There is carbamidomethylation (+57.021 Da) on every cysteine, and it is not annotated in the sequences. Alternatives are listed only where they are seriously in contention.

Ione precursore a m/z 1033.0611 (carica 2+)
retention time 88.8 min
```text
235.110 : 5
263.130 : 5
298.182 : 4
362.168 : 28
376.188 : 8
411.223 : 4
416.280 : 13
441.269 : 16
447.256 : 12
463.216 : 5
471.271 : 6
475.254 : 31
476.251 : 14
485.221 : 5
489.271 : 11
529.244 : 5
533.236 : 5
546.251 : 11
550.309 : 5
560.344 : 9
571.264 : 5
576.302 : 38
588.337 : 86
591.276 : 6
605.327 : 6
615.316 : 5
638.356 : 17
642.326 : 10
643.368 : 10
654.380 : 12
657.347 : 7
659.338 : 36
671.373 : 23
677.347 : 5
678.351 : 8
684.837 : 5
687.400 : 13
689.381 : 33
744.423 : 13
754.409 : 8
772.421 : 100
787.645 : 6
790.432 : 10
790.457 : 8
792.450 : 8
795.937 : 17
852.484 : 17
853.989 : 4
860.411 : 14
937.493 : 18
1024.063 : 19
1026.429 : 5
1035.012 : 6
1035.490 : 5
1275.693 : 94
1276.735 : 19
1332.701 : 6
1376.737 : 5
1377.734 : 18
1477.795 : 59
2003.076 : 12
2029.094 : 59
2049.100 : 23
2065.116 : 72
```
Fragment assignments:
416.28	y4
687.40	y7
937.49	y9
1275.69	y12
638.36	y12^2
1376.74	y13
795.94	y15^2
852.48	y16^2
362.17	b3
475.25	b4
588.34	b5
689.38	b6
790.43	b7
1477.80	b13
671.37	b6-H2O
772.42	b7-H2O
235.11	a2
447.26	a4
560.34	a5
1024.06	p-H2O^2
2065.12	p
441.27	int(DVIL)
What it could be: {"FDVILTTPQIYSVGDVGLK": "possible, 50%", "FDVILTTPQLYSVGDVGLK": "possible, 50%"}
Mass alone cannot separate the I and L versions.
Neutral mass: 2064.108 Da

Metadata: Protease for the digest: trypsin. What were the spectra measured on? timsTOF Pro.